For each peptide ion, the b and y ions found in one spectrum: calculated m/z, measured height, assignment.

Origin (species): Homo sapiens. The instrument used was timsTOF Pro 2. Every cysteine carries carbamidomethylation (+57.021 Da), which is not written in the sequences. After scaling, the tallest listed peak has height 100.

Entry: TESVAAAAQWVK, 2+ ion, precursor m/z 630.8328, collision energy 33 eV
- 318.1296 ... 55 <b3>
- 432.2605 ... 50 <y3>
- 560.3191 ... 33 <y4>
- 630.3093 ... 53 <b7>
- 631.3562 ... 82 <y5>
- 702.3933 ... 89 <y6>
- 773.4305 ... 43 <y7>
- 844.4676 ... 100 <y8>
- 943.5359 ... 31 <y9>
- 1030.5680 ... 45 <y10>

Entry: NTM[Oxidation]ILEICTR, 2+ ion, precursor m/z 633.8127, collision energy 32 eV
- 216.0979 ... 37 <b2>
- 363.1333 ... 55 <b3>
- 436.1973 ... 100 <y3>
- 476.2173 ... 22 <b4>
- 549.2814 ... 73 <y4>
- 678.3239 ... 42 <y5>
- 718.3440 ... 31 <b6>
- 791.4080 ... 49 <y6>
- 904.4921 ... 56 <y7>
- 1051.5275 ... 17 <y8>
- 1152.5752 ... 19 <y9>

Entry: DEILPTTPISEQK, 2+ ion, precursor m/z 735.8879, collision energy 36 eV
- 245.0768 ... 93 <b2>
- 358.1609 ... 72 <b3>
- 471.2449 ... 98 <b4>
- 491.2460 ... 33 <y4>
- 568.2977 ... 45 <b5>
- 701.3828 ... 37 <y6>
- 802.4305 ... 57 <y7>
- 903.4782 ... 46 <y8>
- 1000.5309 ... 100 <y9>
- 1113.6150 ... 56 <y10>

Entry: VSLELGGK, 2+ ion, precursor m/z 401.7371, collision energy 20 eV
- 261.1557 ... 50 <y3>
- 374.2398 ... 39 <y4>
- 503.2824 ... 37 <y5>
- 616.3665 ... 52 <y6>
- 703.3985 ... 100 <y7>

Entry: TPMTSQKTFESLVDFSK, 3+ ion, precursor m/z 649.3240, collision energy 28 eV
- 381.2133 ... 42 <y3>
- 496.2402 ... 65 <y4>
- 576.2737 ... 14 <b10²⁺>
- 595.3086 ... 44 <y5>
- 646.2865 ... 33 <b6>
- 708.3926 ... 5 <y6>
- 758.3881 ... 100 <y13²⁺>
- 774.3815 ... 59 <b7>
- 795.4247 ... 52 <y7>
- 808.9119 ... 86 <y14²⁺>
- 874.4322 ... 40 <y15²⁺>
- 875.4291 ... 84 <b8>
- 900.4296 ... 62 <b16²⁺>
- 922.9586 ... 62 <y16²⁺>
- 924.4673 ... 63 <y8>
- 1071.5356 ... 23 <y9>
- 1172.5834 ... 25 <y10>

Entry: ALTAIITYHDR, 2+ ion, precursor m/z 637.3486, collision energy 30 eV
- 286.1761 ... 35 <b3>
- 290.1459 ... 53 <y2>
- 357.2133 ... 100 <b4>
- 427.2048 ... 36 <y3>
- 470.2973 ... 50 <b5>
- 583.3813 ... 56 <b6>
- 590.2681 ... 21 <y4>
- 684.4291 ... 36 <b7>
- 691.3158 ... 66 <y5>
- 804.3999 ... 44 <y6>
- 917.4839 ... 35 <y7>
- 988.5211 ... 18 <y8>
- 1089.5687 ... 63 <y9>
- 1099.5782 ... 12 <b10>

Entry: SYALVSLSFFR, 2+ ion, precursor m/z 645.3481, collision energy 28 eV
- 251.1026 ... 88 <b2>
- 322.1397 ... 66 <b3>
- 322.1874 ... 39 <y2>
- 435.2238 ... 36 <b4>
- 469.2558 ... 48 <y3>
- 534.2922 ... 100 <b5>
- 556.2878 ... 81 <y4>
- 621.3243 ... 61 <b6>
- 669.3719 ... 34 <y5>
- 756.4039 ... 63 <y6>
- 821.4404 ... 28 <b8>
- 855.4723 ... 67 <y7>
- 968.5564 ... 33 <y8>
- 1039.5935 ... 54 <y9>

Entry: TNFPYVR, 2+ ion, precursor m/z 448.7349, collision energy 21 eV
- 216.0979 ... 59 <b2>
- 363.1663 ... 28 <b3>
- 437.2507 ... 30 <y3>
- 460.2191 ... 40 <b4>
- 534.3035 ... 100 <y4>
- 681.3719 ... 53 <y5>
- 722.3508 ... 58 <b6>
- 795.4148 ... 39 <y6>

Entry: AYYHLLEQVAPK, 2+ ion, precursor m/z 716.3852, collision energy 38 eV
- 235.1077 ... 95 <b2>
- 244.1656 ... 73 <y2>
- 315.2027 ... 39 <y3>
- 398.1711 ... 52 <b3>
- 414.2711 ... 71 <y4>
- 535.2300 ... 71 <b4>
- 542.3297 ... 29 <y5>
- 648.3140 ... 70 <b5>
- 671.3723 ... 100 <y6>
- 761.3981 ... 35 <b6>
- 784.4564 ... 42 <y7>
- 890.4407 ... 70 <b7>
- 897.5404 ... 48 <y8>
- 1018.4993 ... 50 <b8>
- 1034.5994 ... 20 <y9>
- 1117.5676 ... 67 <b9>
- 1188.6047 ... 47 <b10>
- 1197.6626 ... 57 <y10>

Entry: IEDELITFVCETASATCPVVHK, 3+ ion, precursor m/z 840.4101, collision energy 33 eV
- 243.1339 ... 96 <b2>
- 284.1717 ... 100 <y2>
- 358.1609 ... 8 <b3>
- 487.2035 ... 84 <b4>
- 499.7580 ... 83 <y9²⁺>
- 579.3613 ... 33 <y5>
- 600.2875 ... 67 <b5>
- 650.3217 ... 62 <y12²⁺>
- 713.3716 ... 32 <b6>
- 730.3370 ... 63 <y13²⁺>
- 739.3920 ... 46 <y6>
- 779.8713 ... 48 <y14²⁺>
- 814.4193 ... 32 <b7>
- 840.4396 ... 40 <y7>
- 853.4055 ... 65 <y15²⁺>
- 903.9293 ... 73 <y16²⁺>
- 911.4767 ... 24 <y8>
- 960.4713 ... 65 <y17²⁺>
- 961.4877 ... 49 <b8>
- 998.5088 ... 43 <y9>
- 1017.0134 ... 39 <y18²⁺>
- 1060.5562 ... 26 <b9>
- 1081.5347 ... 81 <y19²⁺>
- 1139.0481 ... 73 <y20²⁺>
- 1170.5936 ... 8 <y11>
- 1203.5695 ... 61 <y21²⁺>
- 1459.6669 ... 40 <y13>

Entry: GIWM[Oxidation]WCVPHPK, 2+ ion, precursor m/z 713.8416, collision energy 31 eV
- 478.2773 ... 86 <y4>
- 577.3456 ... 67 <y5>
- 690.3068 ... 77 <b5>
- 737.3763 ... 100 <y6>
- 923.4556 ... 68 <y7>

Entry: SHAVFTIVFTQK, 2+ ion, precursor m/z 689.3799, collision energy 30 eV
- 296.1353 ... 100 <b3>
- 376.2191 ... 95 <y3>
- 395.2037 ... 96 <b4>
- 523.2875 ... 59 <y4>
- 622.3559 ... 68 <y5>
- 643.3198 ... 79 <b6>
- 836.4876 ... 76 <y7>
- 855.4723 ... 45 <b8>
- 983.5560 ... 82 <y8>
- 1153.6616 ... 89 <y10>